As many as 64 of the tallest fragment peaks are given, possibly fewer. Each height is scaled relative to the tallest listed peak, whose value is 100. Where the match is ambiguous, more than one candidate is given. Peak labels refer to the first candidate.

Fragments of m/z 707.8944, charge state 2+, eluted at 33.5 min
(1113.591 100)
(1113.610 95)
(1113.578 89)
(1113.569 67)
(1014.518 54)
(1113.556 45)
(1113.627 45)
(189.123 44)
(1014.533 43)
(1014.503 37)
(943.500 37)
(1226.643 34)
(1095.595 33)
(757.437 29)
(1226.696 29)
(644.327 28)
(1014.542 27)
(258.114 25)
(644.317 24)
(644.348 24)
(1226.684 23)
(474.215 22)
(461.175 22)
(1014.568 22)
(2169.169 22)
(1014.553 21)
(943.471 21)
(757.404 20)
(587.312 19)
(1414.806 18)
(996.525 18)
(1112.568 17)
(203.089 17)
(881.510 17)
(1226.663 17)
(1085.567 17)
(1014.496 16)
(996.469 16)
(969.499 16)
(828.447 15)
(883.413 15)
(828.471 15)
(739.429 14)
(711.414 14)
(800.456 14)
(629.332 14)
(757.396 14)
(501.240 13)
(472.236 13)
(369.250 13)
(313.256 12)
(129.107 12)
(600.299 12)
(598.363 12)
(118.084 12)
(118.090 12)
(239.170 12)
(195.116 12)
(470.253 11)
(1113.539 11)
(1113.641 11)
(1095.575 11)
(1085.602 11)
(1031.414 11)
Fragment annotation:
m/z 118.084: y1 +V
m/z 189.123: y2 +A
m/z 828.471: y9
m/z 474.215: b4
m/z 587.312: b5 +L
m/z 644.327: b6 +G
m/z 757.404: b7 +I
m/z 828.447: b8 +A
m/z 943.471: b9 +D
m/z 472.236: b9++
m/z 1014.503: b10 +A
m/z 1113.578: b11 +V
m/z 1226.663: b12 +I
m/z 996.525: b10-H2O
m/z 1095.575: b11-H2O
m/z 800.456: a8
m/z 1085.567: a11
Matches:
1) KDTELGIADAVIAV, 99%
Molecular formula: C62H107N15O22 | Precursor mass error: +1.9 ppm | Bonds covered: 10 of 13 | Protein match: Probable carboxypeptidase X1 (CPXM1, Q96SM3) | Neutral mass: 1413.774 Da | Residues whose order the peaks leave open: K1-E4

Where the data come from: Organism of origin: Homo sapiens. Conditions of this sample: run type: fraction series; strain: IHW09063; material: HLA-homozygous B lymphoblastoid cells; medium: RPMI with 15% fetal bovine serum and sodium pyruvate; extract: HLA-DQ-bound peptides (SPVL3 antibody affinity eluate); fraction: RP-HPLC fraction 24. Keep in mind that nobody digested this sample with a protease before measuring it. Instrument for these spectra: TripleTOF 5600.